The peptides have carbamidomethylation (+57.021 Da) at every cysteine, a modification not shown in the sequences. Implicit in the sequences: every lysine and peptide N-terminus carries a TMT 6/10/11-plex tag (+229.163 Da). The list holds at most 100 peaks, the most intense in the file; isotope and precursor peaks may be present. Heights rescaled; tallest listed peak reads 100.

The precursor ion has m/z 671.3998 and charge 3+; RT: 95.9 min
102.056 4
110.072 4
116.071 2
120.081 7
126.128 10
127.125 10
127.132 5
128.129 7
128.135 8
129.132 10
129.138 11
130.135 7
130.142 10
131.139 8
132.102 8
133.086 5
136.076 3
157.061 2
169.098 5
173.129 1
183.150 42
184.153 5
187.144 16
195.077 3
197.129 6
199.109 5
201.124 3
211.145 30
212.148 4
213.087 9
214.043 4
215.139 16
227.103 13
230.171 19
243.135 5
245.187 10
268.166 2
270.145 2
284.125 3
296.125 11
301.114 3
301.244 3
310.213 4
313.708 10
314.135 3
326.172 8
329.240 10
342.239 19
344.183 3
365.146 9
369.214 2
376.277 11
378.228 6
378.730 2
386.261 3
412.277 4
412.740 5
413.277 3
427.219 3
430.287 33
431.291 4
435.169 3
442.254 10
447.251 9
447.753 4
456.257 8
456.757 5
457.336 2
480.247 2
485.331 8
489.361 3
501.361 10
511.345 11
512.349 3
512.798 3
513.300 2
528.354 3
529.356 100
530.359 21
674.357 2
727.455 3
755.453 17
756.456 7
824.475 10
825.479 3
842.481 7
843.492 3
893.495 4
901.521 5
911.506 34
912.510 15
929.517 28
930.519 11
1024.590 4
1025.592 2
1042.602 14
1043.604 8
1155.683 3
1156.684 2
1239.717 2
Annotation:
y1 +L 132.10
y2 +L 245.19
y3 +P 342.24
b1 +V 329.24
b2 +T 430.29
b3 +V 529.36
b5 +PE 755.45
b6 +S 842.48
b7 +S 929.52
b8 +L 1042.60
b9 +I 1155.68
y12-H2O 1239.72
b2-H2O 412.28
b3-H2O 511.35
b6-H2O 824.48
b7-H2O 911.51
b8-H2O 1024.59
a1 301.24
a3 501.36
a5 727.46
a7 901.52
int AP 169.10
int TV-CO 173.13
int PL-CO 183.15
int IT-CO 187.14
int VP 197.13
int PE-CO 199.11
int TV 201.12
int PL 211.15
int IT 215.14
int PE 227.10
int LE 243.14
int TAP 270.15
int PES-H2O 296.13
int PES 314.14
int VPE 326.17
int TLE 344.18
int TVPE 427.22
imm(E) 102.06
cleaved tag 230.17
reporter ion 126.13
reporter ion 127.13
reporter ion 127.13
reporter ion 128.13
reporter ion 128.14
reporter ion 129.13
reporter ion 129.14
reporter ion 130.14
reporter ion 130.14
reporter ion 131.14
int PL-CO 13C 184.15
int PL 13C 212.15
b2 13C 431.29
b3-H2O 13C 512.35
b3 13C 530.36
b5 13C 756.46
b6-H2O 13C 825.48
b7-H2O 13C 912.51
b7 13C 930.52
b8-H2O 13C 1025.59
b8 13C 1043.60
b9 13C 1156.68
Interpretation: VTVPESSLITLETAPLL
Assignment confidence: 0.99
Calculated monoisotopic mass: 2011.1656 Da
Mass error: +6.0 ppm
Share of listed intensity explained: 80%
Observed mass: 2011.178 Da
Order not shown by the fragments: P4-E5, T10-A14

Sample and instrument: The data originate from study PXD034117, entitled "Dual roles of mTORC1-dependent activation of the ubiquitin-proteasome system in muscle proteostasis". Organism: Mus musculus. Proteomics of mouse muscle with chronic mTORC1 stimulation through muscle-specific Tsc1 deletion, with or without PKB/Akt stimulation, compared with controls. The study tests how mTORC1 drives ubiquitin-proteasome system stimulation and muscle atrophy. Conditions of this sample: material: skeletal muscle. The digesting enzyme was trypsin. Source instrument: Q Exactive HF.